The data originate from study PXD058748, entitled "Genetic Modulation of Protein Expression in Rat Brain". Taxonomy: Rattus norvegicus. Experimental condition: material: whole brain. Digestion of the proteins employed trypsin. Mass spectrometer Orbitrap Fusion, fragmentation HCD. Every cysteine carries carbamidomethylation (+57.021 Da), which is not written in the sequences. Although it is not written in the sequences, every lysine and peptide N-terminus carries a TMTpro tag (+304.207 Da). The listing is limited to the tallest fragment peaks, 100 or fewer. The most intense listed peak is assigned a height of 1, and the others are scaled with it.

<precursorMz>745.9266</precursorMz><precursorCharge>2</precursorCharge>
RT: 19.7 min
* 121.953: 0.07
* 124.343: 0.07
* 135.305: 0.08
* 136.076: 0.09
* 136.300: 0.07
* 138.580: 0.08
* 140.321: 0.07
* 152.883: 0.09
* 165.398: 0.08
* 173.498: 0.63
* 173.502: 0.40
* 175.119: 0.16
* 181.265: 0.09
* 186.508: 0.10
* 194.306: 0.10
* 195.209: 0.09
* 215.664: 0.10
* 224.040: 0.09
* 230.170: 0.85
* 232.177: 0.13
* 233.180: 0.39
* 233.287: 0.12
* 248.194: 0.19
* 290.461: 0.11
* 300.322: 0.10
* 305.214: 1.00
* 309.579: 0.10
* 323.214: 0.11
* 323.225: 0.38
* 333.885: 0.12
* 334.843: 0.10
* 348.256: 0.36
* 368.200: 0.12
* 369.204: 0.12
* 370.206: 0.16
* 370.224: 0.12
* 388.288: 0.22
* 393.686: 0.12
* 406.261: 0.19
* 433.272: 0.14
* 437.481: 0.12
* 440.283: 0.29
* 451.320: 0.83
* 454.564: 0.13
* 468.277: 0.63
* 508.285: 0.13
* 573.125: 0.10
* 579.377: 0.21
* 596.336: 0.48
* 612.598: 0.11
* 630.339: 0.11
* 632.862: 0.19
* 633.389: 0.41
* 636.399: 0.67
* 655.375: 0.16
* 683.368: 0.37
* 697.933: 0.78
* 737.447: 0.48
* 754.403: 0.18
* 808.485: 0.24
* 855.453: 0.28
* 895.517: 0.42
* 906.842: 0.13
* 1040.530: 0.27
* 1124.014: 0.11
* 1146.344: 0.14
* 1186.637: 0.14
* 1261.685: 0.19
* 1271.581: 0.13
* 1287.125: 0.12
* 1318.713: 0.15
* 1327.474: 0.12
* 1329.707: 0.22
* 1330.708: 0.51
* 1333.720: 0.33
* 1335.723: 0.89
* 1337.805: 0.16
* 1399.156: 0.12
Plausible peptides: {"YQSATGQK": "very strong, 99%"}
PTMs: only the fixed ones
Chemical formula: C53[13C]14H109N13[15N]4O20
Monoisotopic mass: 1489.8386 Da
Error: +0.0 ppm
Matched intensity: 35%
Species: Rattus norvegicus
Observed mass: 1489.839 Da
Residues the ladder does not order: none
Interpreted peaks:
  305.214 intact tag
  451.320 y1
  636.399 y3
  468.277 b1
  596.336 b2
  737.447 y4
  895.517 y6
  683.368 b3
  440.283 a1
  855.453 b5
  1040.530 b7
  808.485 y5
  579.377 y2
  754.403 b4
  655.375 a3
  136.076 imm Y